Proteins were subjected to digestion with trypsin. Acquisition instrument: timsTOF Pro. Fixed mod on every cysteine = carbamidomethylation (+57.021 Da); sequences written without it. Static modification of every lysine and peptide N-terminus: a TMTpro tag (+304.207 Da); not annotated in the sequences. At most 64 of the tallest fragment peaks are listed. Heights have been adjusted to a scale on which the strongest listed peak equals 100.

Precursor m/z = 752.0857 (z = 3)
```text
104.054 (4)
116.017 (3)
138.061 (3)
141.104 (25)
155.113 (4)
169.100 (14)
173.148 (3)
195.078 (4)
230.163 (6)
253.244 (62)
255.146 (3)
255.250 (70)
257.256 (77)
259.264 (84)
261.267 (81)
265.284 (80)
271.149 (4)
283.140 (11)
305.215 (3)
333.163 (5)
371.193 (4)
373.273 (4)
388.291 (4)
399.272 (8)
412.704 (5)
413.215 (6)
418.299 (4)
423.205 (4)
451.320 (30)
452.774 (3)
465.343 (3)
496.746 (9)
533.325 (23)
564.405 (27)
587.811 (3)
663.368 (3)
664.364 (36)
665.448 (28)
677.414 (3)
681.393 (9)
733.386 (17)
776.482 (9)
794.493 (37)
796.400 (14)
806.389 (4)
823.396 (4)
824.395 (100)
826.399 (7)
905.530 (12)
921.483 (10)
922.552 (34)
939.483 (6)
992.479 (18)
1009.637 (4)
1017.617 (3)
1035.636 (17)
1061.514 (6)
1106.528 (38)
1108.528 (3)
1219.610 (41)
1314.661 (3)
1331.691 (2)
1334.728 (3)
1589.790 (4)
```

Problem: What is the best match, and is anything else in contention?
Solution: IDMCPANILQETLK (prob. 99%)

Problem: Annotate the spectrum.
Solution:
824.395: b_4
1219.610: b_8
1106.528: b_7
794.493: y_4
664.364: b_3
922.552: y_5
451.320: y_1
665.448: y_3
564.405: y_2
533.325: b_2
992.479: b_6
1035.636: y_6
796.400: a_4
905.530: y_5-NH3
283.140: internal-PAN
776.482: y_4-H2O
418.299: b_1
806.389: b_4-H2O
1589.790: b_11
104.054: imm(M)
371.193: internal-LQE
1017.617: y_6-H2O
305.215: tag ion
452.774: y_5-H2O 2+

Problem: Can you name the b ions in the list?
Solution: b1, b2, b3, b4, b6, b7, b8 and b11.

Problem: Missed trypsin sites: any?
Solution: Zero.

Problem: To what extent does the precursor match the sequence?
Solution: The calculated m/z comes out at 752.0859, for an error of -0.2 ppm.

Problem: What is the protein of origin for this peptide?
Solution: GTP-binding protein 1 (Gtpbp1, A0A8C2MJ36), residues 310 to 323.